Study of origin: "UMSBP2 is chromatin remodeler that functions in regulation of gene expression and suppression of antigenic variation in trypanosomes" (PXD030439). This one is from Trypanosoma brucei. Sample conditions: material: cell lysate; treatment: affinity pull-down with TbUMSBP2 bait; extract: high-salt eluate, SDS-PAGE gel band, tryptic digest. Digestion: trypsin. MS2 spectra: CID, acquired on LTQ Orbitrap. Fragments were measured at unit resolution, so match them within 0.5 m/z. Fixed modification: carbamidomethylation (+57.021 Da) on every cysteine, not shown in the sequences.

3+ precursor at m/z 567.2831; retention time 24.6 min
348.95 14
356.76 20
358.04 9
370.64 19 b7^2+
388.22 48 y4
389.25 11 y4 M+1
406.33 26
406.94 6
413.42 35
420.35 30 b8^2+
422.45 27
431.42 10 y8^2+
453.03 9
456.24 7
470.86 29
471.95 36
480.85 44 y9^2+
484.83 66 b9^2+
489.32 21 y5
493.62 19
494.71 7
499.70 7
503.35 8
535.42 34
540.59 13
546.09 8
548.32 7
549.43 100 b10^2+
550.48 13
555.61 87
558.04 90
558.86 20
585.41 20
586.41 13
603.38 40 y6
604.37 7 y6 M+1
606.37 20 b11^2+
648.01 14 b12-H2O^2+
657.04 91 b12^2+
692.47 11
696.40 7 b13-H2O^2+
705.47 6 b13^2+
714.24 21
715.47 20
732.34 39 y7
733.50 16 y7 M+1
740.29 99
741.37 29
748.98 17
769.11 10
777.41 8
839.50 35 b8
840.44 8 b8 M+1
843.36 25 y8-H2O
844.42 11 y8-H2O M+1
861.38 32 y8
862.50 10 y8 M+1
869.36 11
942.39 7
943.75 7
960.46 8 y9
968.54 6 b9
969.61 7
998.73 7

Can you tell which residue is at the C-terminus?
K, that is, lysine.

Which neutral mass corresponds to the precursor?
It comes to 1698.827 Da, via (m/z − 1.00728) × 3.

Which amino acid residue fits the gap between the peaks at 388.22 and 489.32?
Subtraction gives 101.10, which matches the residue mass of threonine (T) (101.05).

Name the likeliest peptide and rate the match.
FGHADLVVEENTPSGK - near certain, 99%

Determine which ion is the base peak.
Assignment for m/z 549.43: b10^2+, i.e. the first 10 residues (FGHADLVVEE), charge 2+.